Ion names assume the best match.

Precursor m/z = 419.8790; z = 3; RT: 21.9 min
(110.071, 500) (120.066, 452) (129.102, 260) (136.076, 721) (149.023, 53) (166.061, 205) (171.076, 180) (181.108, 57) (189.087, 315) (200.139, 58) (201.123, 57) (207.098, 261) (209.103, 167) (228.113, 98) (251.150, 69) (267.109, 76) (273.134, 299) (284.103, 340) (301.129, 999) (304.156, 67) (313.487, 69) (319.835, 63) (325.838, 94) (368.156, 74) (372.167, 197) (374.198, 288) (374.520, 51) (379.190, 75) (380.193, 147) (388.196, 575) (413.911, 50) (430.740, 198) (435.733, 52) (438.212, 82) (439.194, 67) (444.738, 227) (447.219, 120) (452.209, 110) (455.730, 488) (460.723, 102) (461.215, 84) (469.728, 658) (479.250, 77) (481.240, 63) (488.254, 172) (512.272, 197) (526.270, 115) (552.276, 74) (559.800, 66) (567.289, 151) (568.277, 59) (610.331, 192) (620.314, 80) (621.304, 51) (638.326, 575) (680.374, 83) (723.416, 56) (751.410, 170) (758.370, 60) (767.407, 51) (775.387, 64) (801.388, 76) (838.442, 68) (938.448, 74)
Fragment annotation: y1 +T 120.066; y2 +S 207.098; y7 758.370; y9 2+ +AK 479.250; b2 +YH 301.129; b3 +A 372.167; b7 801.388; b8 +H 938.448; b8 2+ 469.728; b9 2+ +L 526.270; y2-H2O 189.087; y5-H2O 568.277; b8-H2O 2+ 460.723; b8-NH3 2+ 461.215; a2 273.134; internal HA-CO 181.108; internal AK 200.139; internal LS 201.123; internal HA 209.103; internal HL 251.150; internal EH 267.109; internal TEH 368.156; internal EHL 380.193; internal ATEH 439.194; internal TEHL 481.240; imm H 110.071; imm Y 136.076
Proposed peptide: YHAKATEHLST (near certain, 99%)
Mods: none
Molecular formula: C55H84N16O18
Precursor error: +0.2 ppm
Intensity explained: 50%
Bond coverage: 7 of 10
Protein: Apolipoprotein A-I (APOA1, P02647)
Organism: Homo sapiens
Order not shown by the fragments: Y1-H2, A5-E7

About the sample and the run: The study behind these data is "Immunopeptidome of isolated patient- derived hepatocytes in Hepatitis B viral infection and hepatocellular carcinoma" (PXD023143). The origin of the sample is Homo sapiens. The sample: extract: HLA-I bound peptides (immunoprecipitation). Protease treatment was omitted before the peptides were measured. These are HCD spectra acquired on Orbitrap Fusion Lumos.